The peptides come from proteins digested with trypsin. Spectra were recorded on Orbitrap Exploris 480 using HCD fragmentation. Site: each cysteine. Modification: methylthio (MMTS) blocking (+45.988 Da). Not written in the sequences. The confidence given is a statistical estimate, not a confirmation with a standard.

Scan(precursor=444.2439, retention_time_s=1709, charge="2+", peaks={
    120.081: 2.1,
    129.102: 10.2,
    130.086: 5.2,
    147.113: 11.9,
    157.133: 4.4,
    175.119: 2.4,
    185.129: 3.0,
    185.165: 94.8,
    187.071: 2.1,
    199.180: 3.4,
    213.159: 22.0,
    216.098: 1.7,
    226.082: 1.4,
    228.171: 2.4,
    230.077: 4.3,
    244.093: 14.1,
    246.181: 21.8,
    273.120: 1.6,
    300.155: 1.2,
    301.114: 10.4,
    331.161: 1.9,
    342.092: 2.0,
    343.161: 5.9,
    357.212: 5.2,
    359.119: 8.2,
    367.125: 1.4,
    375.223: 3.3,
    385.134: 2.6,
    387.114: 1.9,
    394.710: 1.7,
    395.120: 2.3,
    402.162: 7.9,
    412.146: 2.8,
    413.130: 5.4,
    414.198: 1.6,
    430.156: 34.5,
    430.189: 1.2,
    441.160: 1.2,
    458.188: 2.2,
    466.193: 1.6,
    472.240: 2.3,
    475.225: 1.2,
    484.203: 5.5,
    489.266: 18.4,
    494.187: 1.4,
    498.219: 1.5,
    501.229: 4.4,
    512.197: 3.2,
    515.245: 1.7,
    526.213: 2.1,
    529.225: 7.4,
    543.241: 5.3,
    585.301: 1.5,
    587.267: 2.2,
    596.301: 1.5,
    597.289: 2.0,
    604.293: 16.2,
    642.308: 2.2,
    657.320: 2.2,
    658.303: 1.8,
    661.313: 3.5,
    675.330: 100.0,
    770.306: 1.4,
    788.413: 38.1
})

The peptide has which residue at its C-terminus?
That is lysine (K).

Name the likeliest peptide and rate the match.
VLADNEVK
Confidence: 0.99

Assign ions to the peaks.
147.113,y1
246.181,y2
375.223,y3
489.266,y4
604.293,y5
675.330,y6
788.413,y7
394.710,y7²⁺
213.159,b2
642.308,b6
129.102,y1-H2O
130.086,y1-NH3
228.171,y2-H2O
357.212,y3-H2O
472.240,y4-NH3
587.267,y5-NH3
657.320,y6-H2O
658.303,y6-NH3
185.165,a2
157.133,LA-CO internal
185.129,LA internal
187.071,AD internal
216.098,NE-CO internal
226.082,NE-H2O internal
230.077,DN internal
244.093,NE internal
300.155,LAD internal
301.114,ADN internal
343.161,NEV internal
359.119,DNE internal
414.198,LADN internal
430.156,ADNE internal
458.188,DNEV internal

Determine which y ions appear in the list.
y1, y2, y3, y4, y5, y6 and y7.

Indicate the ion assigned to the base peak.
Peak at m/z 675.330, assigned y6: the last 6 residues (ADNEVK), charge 1+.